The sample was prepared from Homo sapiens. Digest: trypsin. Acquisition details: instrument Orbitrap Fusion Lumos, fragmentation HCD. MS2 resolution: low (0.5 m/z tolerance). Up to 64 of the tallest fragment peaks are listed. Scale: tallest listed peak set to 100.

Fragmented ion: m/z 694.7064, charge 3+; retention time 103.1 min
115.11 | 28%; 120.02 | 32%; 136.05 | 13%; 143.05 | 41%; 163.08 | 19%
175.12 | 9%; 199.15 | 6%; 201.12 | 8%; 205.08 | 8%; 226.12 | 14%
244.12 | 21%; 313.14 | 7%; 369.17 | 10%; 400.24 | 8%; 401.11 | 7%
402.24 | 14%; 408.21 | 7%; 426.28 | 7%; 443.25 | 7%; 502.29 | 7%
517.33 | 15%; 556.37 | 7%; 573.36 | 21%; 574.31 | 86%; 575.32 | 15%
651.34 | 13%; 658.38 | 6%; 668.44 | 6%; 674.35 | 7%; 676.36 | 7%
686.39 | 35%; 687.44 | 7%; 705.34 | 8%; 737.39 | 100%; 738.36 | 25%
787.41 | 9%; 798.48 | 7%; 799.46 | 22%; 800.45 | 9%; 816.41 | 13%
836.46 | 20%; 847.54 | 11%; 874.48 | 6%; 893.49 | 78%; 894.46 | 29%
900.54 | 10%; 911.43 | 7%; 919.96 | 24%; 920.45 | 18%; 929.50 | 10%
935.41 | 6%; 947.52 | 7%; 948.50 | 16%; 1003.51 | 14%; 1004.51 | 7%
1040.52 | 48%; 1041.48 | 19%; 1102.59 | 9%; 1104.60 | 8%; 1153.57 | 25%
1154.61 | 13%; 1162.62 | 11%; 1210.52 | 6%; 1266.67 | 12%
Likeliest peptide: [Carbamyl]-VTPQSLFILFGVYGDVQR, probability 70%; something else, probability 30%
Peak assignments: 175.12 -> y1, 402.24 -> y3, 517.33 -> y4, 574.31 -> y5, 737.39 -> y6, 369.17 -> y6²⁺, 836.46 -> y7, 893.49 -> y8, 1040.52 -> y9, 1153.57 -> y10, 1266.67 -> y11, 919.96 -> y16²⁺, 143.05 -> b1, 244.12 -> b2, 816.41 -> b7, 929.50 -> b8, 226.12 -> b2-H2O, 651.34 -> b6-H2O, 799.46 -> b7-NH3, 115.11 -> a1, 313.14 -> a3, 120.02 -> F immonium, 136.05 -> Y immonium, 575.32 -> y5+i, 738.36 -> y6+i, 800.45 -> b7-NH3+i, 894.46 -> y8+i, 1041.48 -> y9+i, 1154.61 -> y10+i